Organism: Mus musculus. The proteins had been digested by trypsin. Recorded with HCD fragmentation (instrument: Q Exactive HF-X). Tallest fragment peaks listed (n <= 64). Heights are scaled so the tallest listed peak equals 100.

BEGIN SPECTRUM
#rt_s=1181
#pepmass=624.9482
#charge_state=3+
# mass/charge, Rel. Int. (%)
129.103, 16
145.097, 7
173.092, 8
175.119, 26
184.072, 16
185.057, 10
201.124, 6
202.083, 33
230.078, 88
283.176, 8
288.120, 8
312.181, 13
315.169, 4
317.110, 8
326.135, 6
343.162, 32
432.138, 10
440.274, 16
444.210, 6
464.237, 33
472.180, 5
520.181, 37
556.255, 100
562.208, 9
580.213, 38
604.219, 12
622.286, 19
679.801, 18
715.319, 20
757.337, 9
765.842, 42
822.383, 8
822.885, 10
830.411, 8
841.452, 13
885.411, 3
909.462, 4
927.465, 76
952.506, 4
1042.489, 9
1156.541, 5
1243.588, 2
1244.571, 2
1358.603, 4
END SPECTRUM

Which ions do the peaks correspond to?
175.119 y1 +R, 312.181 y2 +H, 440.274 y3 +K, 830.411 y7, 927.465 y8 +P, 464.237 y8^2+, 1042.489 y9 +D, 1156.541 y10 +N, 622.286 y11^2+ +S, 1358.603 y12 +D, 679.801 y12^2+, 715.319 y13^2+ +A, 765.842 y14^2+ +T, 822.383 y15^2+ +I, 230.078 b2 +ND, 343.162 b3 +I, 444.210 b4 +T, 909.462 y8-H2O, 757.337 y14-NH3^2+, 326.135 b3-NH3, 202.083 a2, 315.169 a3, 145.097 int TA-CO, 173.092 int TA, 288.120 int TAD, 317.110 int DSN, 432.138 int DSND, 822.885 y15^2+ isotope

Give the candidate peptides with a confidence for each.
NDITADSNDPSSTDKHR
Posterior probability: 99%

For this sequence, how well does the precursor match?
Against the calculated m/z of 624.9488, the error is -1.0 ppm.

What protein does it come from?
MKIAA3013 protein (Scaf11, Q6ZPE9), residues 1053 to 1069.

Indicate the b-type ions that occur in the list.
b2, b3 and b4.